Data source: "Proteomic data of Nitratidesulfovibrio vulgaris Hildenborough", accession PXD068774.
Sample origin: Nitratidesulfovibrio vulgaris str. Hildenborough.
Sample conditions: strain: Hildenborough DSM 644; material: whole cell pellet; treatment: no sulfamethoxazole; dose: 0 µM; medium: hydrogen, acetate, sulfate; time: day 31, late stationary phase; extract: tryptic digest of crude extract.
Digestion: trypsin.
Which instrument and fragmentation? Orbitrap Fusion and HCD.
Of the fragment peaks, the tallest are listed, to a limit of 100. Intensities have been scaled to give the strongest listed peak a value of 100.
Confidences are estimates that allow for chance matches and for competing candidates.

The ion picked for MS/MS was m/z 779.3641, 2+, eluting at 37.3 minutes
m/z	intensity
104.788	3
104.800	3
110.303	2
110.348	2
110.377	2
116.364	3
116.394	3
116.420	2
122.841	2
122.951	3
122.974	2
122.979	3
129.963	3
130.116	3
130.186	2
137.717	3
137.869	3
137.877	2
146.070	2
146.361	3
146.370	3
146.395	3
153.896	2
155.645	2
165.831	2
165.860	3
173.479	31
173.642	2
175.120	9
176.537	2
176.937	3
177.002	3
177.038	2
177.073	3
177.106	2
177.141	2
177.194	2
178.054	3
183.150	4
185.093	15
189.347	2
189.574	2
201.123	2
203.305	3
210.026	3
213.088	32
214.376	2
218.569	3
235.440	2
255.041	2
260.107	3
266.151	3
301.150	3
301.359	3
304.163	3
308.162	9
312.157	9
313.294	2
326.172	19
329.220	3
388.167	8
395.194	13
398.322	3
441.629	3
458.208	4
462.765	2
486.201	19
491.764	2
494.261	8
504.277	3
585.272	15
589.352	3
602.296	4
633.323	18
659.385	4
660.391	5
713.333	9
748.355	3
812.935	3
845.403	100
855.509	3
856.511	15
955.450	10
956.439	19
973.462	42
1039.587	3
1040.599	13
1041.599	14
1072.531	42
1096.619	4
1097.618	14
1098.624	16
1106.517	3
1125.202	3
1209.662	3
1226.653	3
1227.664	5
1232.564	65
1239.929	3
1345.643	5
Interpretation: DPIC[Carbamidomethyl]VQPDETVER (very strong)
Elemental formula: C64H104N18O25S; Calculated monoisotopic mass: 1556.7141 Da; Bonds covered: 10 of 12; Protein match: CBS domain protein/ACT domain protein (DVU_2774, Q727T0); Order not fixed by the main ion series: D1-P2, T10-V11
Peak assignments: y1 at 175.120, a2 at 185.093, int(TV) at 201.123, b2 at 213.088, int(C[Carbamidomethyl]V) at 260.107, y2 at 304.163, b3-H2O at 308.162, b3 at 326.172, int(C[Carbamidomethyl]VQ) at 388.167, a4 at 458.208, b4 at 486.201, y4 at 504.277, b5 at 585.272, y5 at 633.323, b6 at 713.333, y6 at 748.355, y7 at 845.403, y8-H2O at 955.450, y8-NH3 at 956.439, y8 at 973.462, y9 at 1072.531, y10 at 1232.564, y11 at 1345.643